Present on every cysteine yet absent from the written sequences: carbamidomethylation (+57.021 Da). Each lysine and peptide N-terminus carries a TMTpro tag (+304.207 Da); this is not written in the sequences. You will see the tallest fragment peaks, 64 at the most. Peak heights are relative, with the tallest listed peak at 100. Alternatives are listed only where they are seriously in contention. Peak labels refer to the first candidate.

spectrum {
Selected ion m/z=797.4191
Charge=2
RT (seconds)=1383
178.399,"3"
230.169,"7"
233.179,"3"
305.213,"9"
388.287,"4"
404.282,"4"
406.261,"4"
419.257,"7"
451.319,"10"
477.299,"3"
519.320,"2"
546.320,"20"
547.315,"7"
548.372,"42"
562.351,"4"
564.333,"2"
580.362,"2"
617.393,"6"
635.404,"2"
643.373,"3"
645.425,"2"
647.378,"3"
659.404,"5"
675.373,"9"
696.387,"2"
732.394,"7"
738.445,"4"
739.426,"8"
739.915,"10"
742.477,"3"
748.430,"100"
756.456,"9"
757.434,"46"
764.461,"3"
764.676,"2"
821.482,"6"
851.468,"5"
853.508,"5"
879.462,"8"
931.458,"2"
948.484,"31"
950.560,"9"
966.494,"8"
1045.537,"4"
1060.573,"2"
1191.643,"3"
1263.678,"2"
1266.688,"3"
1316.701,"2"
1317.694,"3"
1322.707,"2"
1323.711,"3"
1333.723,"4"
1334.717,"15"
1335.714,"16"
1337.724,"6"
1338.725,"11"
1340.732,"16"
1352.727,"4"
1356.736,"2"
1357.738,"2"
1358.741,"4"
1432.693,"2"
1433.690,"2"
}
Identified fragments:
* 451.319 = y1 +K
* 548.372 = y2 +P
* 419.257 = b1 +N
* 547.315 = b2 +Q
* 675.373 = b3 +Q
* 732.394 = b4 +G
* 879.462 = b5 +F
* 617.393 = y3-H3PO4
* 764.461 = y4-H3PO4
* 821.482 = y5-H3PO4
* 948.484 = b6-H3PO4
* 1045.537 = b7-H3PO4
* 519.320 = a2
* 647.378 = a3
* 851.468 = a5
* 748.430 = parent-H3PO4^2+
* 305.213 = intact tag
Best candidate: NQQGFS(+79.97)PK
Probability: 99%
Mods: phosphorylation on S6; Formula: C55[13C]14H111N14[15N]4O22P; Calculated mass: 1592.8209 Da; Mass error: +1.7 ppm; Cleavages seen: 7 of 7; Observed mass: 1592.824 Da

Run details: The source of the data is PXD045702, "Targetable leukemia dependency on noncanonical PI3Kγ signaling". The sample was obtained from Homo sapiens. Sample details: extract: phosphopeptide enrichment (Fe-NTA). The peptides come from proteins digested with trypsin. Mass spectrometer Orbitrap Fusion Lumos, fragmentation HCD.